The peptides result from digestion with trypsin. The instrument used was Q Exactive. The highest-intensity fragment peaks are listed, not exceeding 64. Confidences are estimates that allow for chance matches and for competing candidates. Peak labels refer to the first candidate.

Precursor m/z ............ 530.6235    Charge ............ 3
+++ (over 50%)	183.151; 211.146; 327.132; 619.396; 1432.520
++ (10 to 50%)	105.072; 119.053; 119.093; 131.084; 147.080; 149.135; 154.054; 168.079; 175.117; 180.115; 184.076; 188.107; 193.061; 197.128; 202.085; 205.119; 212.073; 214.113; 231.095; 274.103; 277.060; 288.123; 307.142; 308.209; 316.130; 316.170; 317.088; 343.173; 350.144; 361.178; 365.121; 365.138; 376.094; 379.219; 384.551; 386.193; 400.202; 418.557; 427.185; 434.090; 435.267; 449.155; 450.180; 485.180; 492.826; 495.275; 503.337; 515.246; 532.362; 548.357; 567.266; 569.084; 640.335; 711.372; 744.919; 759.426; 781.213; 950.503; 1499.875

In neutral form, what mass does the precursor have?
1588.849 Da, found by subtracting 1.00728 from the m/z and multiplying the difference by 3.

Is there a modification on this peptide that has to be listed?
No, nothing to report.

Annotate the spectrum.
175.117 [y1+] | 202.085 [a2+] | 288.123 [internal SAE] | 316.170 [internal MAI] | 327.132 [b3+] | 435.267 [y3+] | 548.357 [y4+] | 619.396 [y5+] | 640.335 [b6+] | 711.372 [b7+] | 950.503 [y8+]

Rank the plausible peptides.
NDPILSAEMAIFIR
Est. probability: 99%

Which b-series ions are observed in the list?
b3, b6 and b7.

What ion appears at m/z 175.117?
m/z 175.117 is labelled y1+, which refers to the last residue (R), charge 1+.